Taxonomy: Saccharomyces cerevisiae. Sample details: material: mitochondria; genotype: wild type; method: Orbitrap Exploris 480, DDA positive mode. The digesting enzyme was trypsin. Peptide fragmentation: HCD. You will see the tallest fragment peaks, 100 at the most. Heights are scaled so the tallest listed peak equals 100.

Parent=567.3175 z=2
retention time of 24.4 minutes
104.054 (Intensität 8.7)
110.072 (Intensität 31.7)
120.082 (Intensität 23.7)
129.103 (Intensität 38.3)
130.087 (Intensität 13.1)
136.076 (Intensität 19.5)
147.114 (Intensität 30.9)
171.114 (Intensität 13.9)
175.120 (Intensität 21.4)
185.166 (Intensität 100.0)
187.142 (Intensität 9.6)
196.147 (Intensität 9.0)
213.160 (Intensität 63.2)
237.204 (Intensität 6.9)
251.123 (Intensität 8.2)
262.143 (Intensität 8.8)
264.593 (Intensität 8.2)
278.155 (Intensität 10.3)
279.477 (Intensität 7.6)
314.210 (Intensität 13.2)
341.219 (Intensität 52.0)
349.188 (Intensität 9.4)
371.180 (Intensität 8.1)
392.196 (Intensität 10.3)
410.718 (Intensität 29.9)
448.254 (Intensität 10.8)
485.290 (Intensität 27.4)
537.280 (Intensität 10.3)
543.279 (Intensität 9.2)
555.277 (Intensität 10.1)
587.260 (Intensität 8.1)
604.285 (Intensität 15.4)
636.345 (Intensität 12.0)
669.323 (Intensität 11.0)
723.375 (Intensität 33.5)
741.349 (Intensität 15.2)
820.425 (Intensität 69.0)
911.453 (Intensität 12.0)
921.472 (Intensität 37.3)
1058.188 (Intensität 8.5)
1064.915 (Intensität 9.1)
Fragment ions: {"y1": 147.114, "y2": 278.155, "y3": 349.188, "y4": 448.254, "y6": 636.345, "y7": 723.375, "y8": 820.425, "y8 2+": 410.718, "y9": 921.472, "b2": 213.160, "b3": 314.210, "y1-H2O": 129.103, "y1-NH3": 130.087, "a2": 185.166, "int. VA": 171.114, "int. PSSTVA": 543.279, "immonium M": 104.054}
First choice: VITPSSTVAMK (confidence 99%)
Mods: none
Mass error: +3.7 ppm
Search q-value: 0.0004
Protein: Carnitine O-acetyltransferase, mitochondrial (CAT2, P32796)
Taxon: Saccharomyces cerevisiae
Precursor neutral mass: 1132.620 Da